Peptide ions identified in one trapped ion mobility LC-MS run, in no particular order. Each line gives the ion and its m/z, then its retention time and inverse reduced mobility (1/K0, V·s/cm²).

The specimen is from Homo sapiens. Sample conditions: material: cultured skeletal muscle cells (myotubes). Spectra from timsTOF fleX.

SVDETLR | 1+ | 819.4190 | 9.7 min | 1.189
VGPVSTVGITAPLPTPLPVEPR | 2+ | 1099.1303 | 47.7 min | 1.103
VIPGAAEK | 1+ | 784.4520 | 8.7 min | 1.154
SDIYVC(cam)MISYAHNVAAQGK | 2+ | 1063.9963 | 37.8 min | 1.181
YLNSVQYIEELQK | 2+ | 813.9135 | 34.0 min | 0.972
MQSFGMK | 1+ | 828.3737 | 13.8 min | 1.208
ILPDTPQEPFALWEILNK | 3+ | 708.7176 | 57.7 min | 0.870
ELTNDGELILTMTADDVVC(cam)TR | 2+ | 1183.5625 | 50.2 min | 1.138
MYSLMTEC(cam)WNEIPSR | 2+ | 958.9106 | 38.6 min | 1.017
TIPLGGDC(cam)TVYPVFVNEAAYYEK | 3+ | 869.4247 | 47.1 min | 0.988
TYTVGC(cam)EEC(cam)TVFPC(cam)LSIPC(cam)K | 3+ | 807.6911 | 41.5 min | 0.950
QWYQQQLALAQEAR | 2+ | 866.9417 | 29.7 min | 0.988
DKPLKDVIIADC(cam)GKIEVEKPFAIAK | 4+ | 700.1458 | 31.6 min | 0.901
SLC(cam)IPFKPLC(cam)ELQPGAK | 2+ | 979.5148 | 39.1 min | 1.065
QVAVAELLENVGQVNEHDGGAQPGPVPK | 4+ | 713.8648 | 40.0 min | 0.873
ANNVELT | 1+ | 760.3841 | 13.9 min | 1.148
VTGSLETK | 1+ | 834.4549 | 7.7 min | 1.216
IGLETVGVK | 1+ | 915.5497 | 22.5 min | 1.271
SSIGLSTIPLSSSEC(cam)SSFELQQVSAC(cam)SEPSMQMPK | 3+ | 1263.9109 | 47.4 min | 1.030
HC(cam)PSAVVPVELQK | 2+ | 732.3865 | 19.8 min | 0.934
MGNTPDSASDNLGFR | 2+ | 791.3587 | 21.5 min | 0.945
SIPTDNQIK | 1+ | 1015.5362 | 11.9 min | 1.266
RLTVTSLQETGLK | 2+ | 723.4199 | 21.4 min | 0.945
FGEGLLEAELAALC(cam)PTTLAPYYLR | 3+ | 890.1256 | 61.7 min | 0.990
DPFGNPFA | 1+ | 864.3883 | 39.8 min | 1.202
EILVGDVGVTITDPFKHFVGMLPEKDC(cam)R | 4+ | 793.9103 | 50.9 min | 0.932
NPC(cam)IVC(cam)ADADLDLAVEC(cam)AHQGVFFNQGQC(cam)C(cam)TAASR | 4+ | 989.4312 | 44.7 min | 0.975
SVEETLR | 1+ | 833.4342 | 10.1 min | 1.205
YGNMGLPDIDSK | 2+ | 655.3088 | 27.1 min | 0.865
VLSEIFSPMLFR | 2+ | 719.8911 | 51.9 min | 0.929
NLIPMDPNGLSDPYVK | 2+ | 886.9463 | 39.0 min | 1.007
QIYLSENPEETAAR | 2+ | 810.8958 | 21.2 min | 0.957
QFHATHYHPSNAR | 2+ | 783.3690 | 2.5 min | 0.965
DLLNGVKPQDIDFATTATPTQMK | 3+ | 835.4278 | 39.9 min | 0.983
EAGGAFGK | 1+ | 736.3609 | 7.4 min | 1.109
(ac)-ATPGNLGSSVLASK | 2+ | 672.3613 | 31.4 min | 0.920
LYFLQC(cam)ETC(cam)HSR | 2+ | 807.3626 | 21.5 min | 0.951
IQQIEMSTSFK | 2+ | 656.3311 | 24.4 min | 0.876
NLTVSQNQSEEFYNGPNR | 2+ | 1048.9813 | 22.3 min | 1.045
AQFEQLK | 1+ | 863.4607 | 12.6 min | 1.238
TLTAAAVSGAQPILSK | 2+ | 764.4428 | 27.8 min | 1.020
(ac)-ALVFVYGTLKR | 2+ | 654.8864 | 48.7 min | 0.896
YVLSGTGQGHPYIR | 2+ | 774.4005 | 17.6 min | 0.995
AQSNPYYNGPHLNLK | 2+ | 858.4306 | 21.5 min | 0.991
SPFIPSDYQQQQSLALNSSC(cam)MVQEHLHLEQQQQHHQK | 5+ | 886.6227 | 33.1 min | 0.943
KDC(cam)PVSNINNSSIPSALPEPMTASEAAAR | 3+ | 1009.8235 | 31.5 min | 0.998
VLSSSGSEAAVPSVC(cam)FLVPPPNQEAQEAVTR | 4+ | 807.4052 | 43.5 min | 0.896
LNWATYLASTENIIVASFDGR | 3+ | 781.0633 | 63.4 min | 0.916
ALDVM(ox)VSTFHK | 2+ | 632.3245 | 20.3 min | 0.872
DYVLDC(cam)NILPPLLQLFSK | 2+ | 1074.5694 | 65.3 min | 1.115
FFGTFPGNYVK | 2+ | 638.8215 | 32.9 min | 0.889
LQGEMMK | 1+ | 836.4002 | 10.0 min | 1.209
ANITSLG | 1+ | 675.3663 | 19.1 min | 1.078
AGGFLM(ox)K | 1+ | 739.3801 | 12.0 min | 1.134
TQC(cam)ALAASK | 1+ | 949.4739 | 7.7 min | 1.269
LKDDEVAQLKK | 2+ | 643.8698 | 9.4 min | 0.862
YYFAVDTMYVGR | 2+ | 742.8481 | 36.2 min | 0.930
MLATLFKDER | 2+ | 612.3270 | 23.0 min | 0.896
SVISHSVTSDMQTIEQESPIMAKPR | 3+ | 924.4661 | 32.4 min | 1.024
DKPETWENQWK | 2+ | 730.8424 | 18.0 min | 0.896
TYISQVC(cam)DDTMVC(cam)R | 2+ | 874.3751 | 24.9 min | 0.984
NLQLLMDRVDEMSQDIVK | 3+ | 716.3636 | 49.0 min | 0.859
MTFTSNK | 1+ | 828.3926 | 9.4 min | 1.202
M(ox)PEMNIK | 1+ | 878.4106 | 11.6 min | 1.242
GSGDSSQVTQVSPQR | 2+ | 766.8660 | 10.5 min | 0.898
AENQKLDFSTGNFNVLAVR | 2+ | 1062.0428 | 36.2 min | 1.115
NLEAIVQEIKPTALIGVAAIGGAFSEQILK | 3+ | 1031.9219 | 62.9 min | 0.999
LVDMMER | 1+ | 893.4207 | 17.7 min | 1.255